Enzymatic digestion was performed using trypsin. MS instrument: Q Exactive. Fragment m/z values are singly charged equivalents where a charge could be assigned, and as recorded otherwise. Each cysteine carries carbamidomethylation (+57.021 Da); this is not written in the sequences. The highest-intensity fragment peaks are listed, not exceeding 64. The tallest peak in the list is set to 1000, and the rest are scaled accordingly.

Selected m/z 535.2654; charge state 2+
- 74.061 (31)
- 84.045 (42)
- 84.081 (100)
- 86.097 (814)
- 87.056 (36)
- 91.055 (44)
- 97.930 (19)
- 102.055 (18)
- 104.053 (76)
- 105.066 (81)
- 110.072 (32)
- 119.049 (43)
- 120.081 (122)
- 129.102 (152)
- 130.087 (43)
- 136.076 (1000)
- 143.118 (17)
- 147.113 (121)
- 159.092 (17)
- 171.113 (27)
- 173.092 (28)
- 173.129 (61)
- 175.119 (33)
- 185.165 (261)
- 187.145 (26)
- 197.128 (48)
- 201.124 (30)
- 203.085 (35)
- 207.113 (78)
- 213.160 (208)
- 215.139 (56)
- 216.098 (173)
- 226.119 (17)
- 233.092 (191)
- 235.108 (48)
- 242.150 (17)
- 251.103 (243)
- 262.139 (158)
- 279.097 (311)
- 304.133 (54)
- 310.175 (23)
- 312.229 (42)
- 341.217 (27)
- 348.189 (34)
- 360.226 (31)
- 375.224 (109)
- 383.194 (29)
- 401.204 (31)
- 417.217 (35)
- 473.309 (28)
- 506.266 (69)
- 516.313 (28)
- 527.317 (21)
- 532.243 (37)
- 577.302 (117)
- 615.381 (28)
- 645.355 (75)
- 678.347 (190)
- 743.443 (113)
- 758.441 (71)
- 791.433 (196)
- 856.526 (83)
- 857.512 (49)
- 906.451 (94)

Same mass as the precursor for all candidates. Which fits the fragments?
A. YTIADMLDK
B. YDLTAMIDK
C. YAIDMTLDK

YDLTAMIDK, choice B. The b and y ion matches total 5 for A, 9 for B and 6 for C.

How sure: 99%
Peak identities: 147.11 (y1), 262.14 (y2), 375.22 (y3), 506.27 (y4), 577.30 (y5), 678.35 (y6), 791.43 (y7), 906.45 (y8), 279.10 (b2), 129.10 (y1-H2O), 130.09 (y1-NH3), 251.10 (a2), 173.09 (internal TA), 187.15 (internal LT-CO), 197.13 (internal LT-H2O), 203.09 (internal AM), 215.14 (internal LT), 304.13 (internal TAM), 401.20 (internal DLTA), 417.22 (internal LTAM), 74.06 (immonium T), 84.08 (immonium K-NH3), 86.10 (immonium L/I), 104.05 (immonium M), 136.08 (immonium Y)